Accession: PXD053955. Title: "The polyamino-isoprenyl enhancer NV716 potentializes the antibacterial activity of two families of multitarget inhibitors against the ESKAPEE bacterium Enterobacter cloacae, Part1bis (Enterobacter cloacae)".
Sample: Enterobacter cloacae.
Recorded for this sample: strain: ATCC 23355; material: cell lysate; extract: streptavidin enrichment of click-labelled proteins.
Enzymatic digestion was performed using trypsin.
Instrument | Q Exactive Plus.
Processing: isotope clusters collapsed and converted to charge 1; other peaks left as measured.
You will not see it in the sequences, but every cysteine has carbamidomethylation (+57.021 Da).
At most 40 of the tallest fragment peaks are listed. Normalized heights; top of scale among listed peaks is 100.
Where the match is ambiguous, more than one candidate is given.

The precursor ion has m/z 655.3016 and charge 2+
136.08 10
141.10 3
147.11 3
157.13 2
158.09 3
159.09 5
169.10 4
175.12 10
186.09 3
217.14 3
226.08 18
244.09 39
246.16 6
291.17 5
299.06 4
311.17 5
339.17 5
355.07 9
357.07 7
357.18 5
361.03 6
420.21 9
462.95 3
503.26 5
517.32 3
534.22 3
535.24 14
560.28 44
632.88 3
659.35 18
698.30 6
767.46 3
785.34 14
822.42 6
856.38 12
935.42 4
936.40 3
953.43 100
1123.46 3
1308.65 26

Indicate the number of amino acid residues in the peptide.
Length: 12 residues.

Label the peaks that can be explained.
136.08: imm. Y
141.10: internal PA-CO
147.11: y1
169.10: internal PA
226.08: b2-H2O
244.09: b2
291.17: y3
339.17: b3-H2O
357.18: b3
420.21: y4
534.22: internal PASYN(deam)
535.24: y5
698.30: y6
785.34: y7
856.38: y8
935.42: y9-H2O
936.40: y9-NH3
953.43: y9

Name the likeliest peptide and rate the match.
ENLPASYN(deam)EGSK
P(correct): 0.99
Next best: nothing close

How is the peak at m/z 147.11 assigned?
You are looking at y1 at m/z 147.11, which corresponds to the last residue (K), charge 1+.

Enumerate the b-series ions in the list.
b2 and b3.